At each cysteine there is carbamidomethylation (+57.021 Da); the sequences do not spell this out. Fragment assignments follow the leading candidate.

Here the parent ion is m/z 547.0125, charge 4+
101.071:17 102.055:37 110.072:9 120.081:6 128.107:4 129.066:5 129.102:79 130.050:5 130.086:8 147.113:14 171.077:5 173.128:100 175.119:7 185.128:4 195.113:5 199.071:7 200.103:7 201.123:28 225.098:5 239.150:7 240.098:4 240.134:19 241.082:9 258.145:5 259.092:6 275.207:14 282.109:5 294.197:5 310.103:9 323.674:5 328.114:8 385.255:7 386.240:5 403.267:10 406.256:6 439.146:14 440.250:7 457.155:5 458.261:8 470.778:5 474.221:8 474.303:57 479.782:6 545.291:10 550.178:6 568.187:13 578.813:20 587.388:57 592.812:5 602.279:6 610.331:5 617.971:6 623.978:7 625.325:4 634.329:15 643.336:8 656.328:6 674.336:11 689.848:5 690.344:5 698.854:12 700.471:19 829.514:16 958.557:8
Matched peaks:
y1	147.113
y2	275.207
y3	403.267
y4	474.303
y5	587.388
y5^2	294.197
y6	700.471
y7	829.514
y8	958.557
y8^2	479.782
b2	201.123
b4	458.261
b5	545.291
b6	674.336
y1-H2O	129.102
y1-NH3	130.086
y3-H2O	385.255
y3-NH3	386.240
y7-H2O^2	406.256
y8-H2O^2	470.778
y10-H3PO4^2	578.813
y11-H3PO4^2	643.336
b4-H2O	440.250
b6-H2O	656.328
a2	173.128
int LA	185.128
int AQ	200.103
int KE-H2O	240.134
int EE-H2O	241.082
int KE	258.145
int EE	259.092
int KESE	474.221
Q immonium	101.071
E immonium	102.055
Assignment: SLKESEQES[+79.9663]EEEILAQKK
ID confidence: almost certain
Other possibilities: n/a
PTMs: phosphorylation on S9
Elemental formula: C88H150N23O39P
Calculated monoisotopic mass: 2184.0199 Da
Precursor mass error: +0.5 ppm
Backbone bonds with an ion: 12 of 17
Species: Homo sapiens
Measured neutral mass: 2184.021 Da
Residues the ladder does not order: S1-L2, K3-E4, Q7-E10

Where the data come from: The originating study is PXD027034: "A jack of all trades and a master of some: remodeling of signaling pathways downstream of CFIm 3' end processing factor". Source organism: Homo sapiens. Conditions of this sample: material: cultured cells (cell line). Instrument for these spectra: Q Exactive HF.